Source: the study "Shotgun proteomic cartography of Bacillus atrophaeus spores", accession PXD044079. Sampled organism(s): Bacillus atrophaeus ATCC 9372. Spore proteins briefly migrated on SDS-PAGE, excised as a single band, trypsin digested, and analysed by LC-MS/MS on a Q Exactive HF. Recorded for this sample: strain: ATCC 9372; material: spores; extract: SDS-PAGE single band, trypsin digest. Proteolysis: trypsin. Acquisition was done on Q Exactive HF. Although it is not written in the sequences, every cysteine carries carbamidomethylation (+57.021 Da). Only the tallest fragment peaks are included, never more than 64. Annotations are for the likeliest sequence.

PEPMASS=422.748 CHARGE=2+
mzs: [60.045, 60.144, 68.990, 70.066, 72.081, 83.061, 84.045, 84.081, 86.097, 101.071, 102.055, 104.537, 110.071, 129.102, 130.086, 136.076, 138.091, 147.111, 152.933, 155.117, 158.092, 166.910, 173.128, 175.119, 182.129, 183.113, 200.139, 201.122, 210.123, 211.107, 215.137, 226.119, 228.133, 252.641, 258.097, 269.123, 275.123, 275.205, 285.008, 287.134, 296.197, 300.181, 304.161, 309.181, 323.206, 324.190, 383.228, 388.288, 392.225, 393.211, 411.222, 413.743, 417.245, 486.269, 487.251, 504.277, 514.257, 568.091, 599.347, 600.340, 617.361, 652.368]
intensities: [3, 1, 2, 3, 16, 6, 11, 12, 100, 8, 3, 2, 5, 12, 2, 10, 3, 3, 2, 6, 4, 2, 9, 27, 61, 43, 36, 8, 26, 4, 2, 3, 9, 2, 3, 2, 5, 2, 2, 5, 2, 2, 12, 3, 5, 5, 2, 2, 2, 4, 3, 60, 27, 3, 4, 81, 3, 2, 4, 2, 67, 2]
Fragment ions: 175.119 y1, 304.161 y2, 417.245 y3, 504.277 y4, 252.641 y4²⁺, 617.361 y5, 309.181 y5²⁺, 228.133 b2, 158.092 y1-NH3, 287.134 y2-NH3, 486.269 y4-H2O, 487.251 y4-NH3, 599.347 y5-H2O, 600.340 y5-NH3, 300.181 y5-H2O²⁺, 210.123 b2-H2O, 211.107 b2-NH3, 323.206 b3-H2O, 324.190 b3-NH3, 411.222 b4-NH3, 652.368 b6-H2O, 101.071 a1, 200.139 a2, 413.743 precursor-H2O²⁺, 173.128 int(LS-CO), 183.113 int(LS-H2O), 201.122 int(LS), 60.045 immonium S, 72.081 immonium V, 84.045 immonium E-H2O, 86.097 immonium L/I, 102.055 immonium E
Assignment: QVLSLER [near certain, 99%]
Modified residues: none | Calculated mass: 843.4814 Da | Explained intensity: 78% | Bonds covered: 5 of 6 | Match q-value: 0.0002 | Protein: Enoyl-CoA hydratase (BATR1942_02560, A0ABM5LUZ2) | Position in protein: 220-226